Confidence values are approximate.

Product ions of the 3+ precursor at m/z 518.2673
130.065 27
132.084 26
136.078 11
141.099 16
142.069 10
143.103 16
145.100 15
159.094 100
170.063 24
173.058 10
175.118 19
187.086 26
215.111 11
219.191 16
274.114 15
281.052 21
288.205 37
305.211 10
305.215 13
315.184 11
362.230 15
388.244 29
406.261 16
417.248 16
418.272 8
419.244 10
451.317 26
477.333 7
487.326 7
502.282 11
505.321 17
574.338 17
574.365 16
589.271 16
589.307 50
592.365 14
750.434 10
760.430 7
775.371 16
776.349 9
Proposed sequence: (itraq8)-TVSWWGDEIR
Match confidence: almost certain
Mods: an iTRAQ 8-plex tag on the N-terminus | Chemical formula: C64[13C]7H105N18[15N]O20 | Monoisotopic mass: 1551.7988 Da | Error: -12.1 ppm | Bonds covered: 7 of 9 | Observed mass: 1551.780 Da | Residues whose order the peaks leave open: W5-D7
Assignments: 159.094 [Imm-W] | 175.118 [y1] | 288.205 [y2] | 305.211 [intact tag] | 406.261 [b1] | 417.248 [y3] | 477.333 [a2] | 487.326 [b2-H2O] | 505.321 [b2] | 592.365 [b3] | 760.430 [b4-H2O] | 775.371 [y6]

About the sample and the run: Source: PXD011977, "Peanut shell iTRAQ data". The specimen is from Arachis hypogaea. Sample details: run type: fraction series; material: shell; extract: high-pH reversed-phase peptide fraction; itraq channels: mixed treatment conditions. Protease used: trypsin. Instrument for these spectra: TripleTOF 5600.